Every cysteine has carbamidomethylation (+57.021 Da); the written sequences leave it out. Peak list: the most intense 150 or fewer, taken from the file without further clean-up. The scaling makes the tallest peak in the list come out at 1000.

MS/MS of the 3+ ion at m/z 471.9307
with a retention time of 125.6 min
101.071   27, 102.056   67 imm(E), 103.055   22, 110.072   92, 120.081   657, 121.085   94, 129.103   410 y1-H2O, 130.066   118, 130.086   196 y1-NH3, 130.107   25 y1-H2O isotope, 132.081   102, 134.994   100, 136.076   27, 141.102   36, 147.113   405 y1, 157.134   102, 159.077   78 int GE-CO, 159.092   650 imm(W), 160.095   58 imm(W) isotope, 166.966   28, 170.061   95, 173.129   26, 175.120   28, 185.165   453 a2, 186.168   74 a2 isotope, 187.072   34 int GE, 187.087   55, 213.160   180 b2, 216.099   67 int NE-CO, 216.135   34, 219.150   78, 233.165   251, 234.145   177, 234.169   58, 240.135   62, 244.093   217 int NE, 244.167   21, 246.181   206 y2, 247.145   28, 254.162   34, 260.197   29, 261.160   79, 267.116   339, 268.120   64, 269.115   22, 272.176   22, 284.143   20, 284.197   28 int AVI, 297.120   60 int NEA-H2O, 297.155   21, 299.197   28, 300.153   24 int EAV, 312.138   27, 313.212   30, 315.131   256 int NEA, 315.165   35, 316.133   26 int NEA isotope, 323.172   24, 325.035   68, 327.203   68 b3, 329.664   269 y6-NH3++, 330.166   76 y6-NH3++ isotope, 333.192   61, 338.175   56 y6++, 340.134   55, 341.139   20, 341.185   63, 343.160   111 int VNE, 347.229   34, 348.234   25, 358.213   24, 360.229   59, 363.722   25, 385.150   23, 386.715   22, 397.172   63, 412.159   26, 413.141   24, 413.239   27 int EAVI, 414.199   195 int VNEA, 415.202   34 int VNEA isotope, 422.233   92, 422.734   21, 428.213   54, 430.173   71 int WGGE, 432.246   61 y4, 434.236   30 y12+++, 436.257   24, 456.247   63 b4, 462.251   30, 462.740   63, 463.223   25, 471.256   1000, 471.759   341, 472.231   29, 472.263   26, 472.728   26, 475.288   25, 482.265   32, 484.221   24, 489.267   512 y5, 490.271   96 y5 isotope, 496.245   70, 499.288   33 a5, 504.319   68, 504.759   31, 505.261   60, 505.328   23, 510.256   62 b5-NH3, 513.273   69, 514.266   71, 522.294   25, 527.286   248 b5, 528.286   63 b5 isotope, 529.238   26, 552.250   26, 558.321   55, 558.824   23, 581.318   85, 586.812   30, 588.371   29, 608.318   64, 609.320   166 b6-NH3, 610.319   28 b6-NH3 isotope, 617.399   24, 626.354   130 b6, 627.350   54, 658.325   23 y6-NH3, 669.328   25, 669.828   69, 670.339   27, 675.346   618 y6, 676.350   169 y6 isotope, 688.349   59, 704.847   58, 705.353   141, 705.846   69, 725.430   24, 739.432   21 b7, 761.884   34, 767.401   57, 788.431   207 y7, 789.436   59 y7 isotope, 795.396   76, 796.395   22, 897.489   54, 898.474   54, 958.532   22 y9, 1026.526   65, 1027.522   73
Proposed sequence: IVNEAVIWGGEVK
Estimated probability: 99%
Mods: none
Calculated monoisotopic mass: 1412.7664 Da
Error: +2.8 ppm
Intensity explained: 49%
Backbone bonds with an ion: 11 of 12
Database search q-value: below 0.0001
Species: Mus musculus
Precursor neutral mass: 1412.770 Da
Order taken from the database: G10-E11

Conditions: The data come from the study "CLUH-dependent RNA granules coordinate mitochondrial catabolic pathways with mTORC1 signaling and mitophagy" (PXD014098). Sample: Mus musculus. Proteolysis was carried out with trypsin. Recorded with HCD fragmentation (instrument: Q Exactive).